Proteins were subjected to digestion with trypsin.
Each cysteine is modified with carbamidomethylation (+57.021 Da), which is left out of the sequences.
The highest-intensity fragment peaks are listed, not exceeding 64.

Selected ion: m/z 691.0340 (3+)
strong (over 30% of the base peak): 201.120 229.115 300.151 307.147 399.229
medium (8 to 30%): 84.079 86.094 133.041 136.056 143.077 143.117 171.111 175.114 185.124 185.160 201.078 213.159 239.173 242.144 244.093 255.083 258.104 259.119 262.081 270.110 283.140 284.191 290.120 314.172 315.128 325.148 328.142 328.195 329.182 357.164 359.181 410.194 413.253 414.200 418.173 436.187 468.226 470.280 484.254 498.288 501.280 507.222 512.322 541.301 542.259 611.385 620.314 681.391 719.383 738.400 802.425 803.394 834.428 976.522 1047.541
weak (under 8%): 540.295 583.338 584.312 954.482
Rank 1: DIAVLVAENVAAADVLAECK
Confidence in the match: confident, 99%
Next best: n/a
Formula: C89H151N23O31S
Precursor mass error: +6.5 ppm
Backbone bonds with an ion: 13 of 19
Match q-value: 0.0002
Precursor neutral mass: 2070.080 Da
Order not fixed by the main ion series: D1-I2, A7-V10, C19-K20
Peak labels:
mz,ion
201.120,a2+
229.115,b2+
300.151,b3+
307.147,y2+
399.229,b4+
86.094,Imm-L/I
507.222,y4+
1047.541,y10+
244.093,internal-EN
620.314,y5+
719.383,y6+
976.522,y9+
436.187,y3+
171.111,internal-AV
213.159,internal-VL
418.173,y3-H2O+
315.128,internal-AEN
512.322,b5+
290.120,y2-NH3+
328.195,internal-DVL
611.385,b6+
834.428,y7+
84.079,Imm-K-NH3
143.117,internal-AV-CO
314.172,internal-LAE
414.200,internal-VAEN